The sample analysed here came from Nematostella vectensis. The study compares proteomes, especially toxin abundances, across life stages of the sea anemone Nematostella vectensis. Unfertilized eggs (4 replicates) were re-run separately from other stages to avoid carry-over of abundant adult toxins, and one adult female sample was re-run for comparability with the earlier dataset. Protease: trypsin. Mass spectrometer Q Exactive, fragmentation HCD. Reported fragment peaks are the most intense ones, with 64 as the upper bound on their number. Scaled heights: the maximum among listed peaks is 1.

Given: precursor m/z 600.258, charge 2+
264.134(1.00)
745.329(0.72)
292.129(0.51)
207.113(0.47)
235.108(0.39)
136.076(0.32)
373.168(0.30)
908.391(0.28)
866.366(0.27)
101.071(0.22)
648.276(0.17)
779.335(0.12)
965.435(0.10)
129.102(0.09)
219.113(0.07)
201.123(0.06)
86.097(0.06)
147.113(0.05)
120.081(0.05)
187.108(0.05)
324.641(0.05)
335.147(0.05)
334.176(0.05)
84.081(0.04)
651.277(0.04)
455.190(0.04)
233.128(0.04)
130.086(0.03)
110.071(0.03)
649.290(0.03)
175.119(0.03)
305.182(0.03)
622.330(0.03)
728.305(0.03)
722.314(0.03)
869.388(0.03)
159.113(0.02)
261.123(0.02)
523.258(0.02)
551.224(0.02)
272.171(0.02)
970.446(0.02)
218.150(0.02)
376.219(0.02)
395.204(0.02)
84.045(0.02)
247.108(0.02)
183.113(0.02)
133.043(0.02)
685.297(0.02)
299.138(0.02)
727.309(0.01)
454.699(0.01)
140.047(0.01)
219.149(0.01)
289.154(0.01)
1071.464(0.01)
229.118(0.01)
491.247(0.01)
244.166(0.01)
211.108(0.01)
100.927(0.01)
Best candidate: [Carbamidomethyl]-AYYPPSEC[Carbamidomethyl]R
Reliability: moderate
Fragment matches: {"175.12": "y1", "335.15": "y2", "551.22": "y4", "648.28": "y5", "324.64": "y5 2+", "745.33": "y6", "373.17": "y6 2+", "908.39": "y7", "454.70": "y7 2+", "1071.46": "y8", "292.13": "b2", "455.19": "b3", "649.29": "b5", "728.31": "y6-NH3", "101.07": "a1", "264.13": "a2", "233.13": "internal YP-CO", "261.12": "internal YP", "84.05": "imm E-H2O", "133.04": "imm C(cam)", "136.08": "imm Y"}